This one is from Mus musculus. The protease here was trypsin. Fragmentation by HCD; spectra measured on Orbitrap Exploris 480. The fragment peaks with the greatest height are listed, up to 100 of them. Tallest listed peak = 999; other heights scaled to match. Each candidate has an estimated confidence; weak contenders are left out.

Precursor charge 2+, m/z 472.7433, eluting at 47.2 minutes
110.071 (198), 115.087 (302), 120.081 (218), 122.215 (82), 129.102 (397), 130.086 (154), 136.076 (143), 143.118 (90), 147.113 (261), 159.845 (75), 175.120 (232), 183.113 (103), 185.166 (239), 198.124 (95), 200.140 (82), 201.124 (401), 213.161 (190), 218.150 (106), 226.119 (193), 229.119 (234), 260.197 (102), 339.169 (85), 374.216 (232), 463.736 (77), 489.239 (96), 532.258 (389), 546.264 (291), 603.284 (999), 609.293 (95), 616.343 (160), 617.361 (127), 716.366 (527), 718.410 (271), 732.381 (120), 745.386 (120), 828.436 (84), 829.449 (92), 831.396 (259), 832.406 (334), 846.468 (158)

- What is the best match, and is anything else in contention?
    LDLGGDAAGR (99%)

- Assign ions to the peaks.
  175.120 is y1, 201.124 is a2, 229.119 is b2, 374.216 is y4, 463.736 is prec-H2O(2+), 489.239 is y5, 546.264 is y6, 603.284 is y7, 716.366 is y8, 831.396 is y9

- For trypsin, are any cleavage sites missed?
  No, none.

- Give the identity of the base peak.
  It is y7 at m/z 603.284: the last 7 residues (GGDAAGR), charge 1+.

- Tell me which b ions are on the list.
  b2.

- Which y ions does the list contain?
  y1, y4, y5, y6, y7, y8 and y9.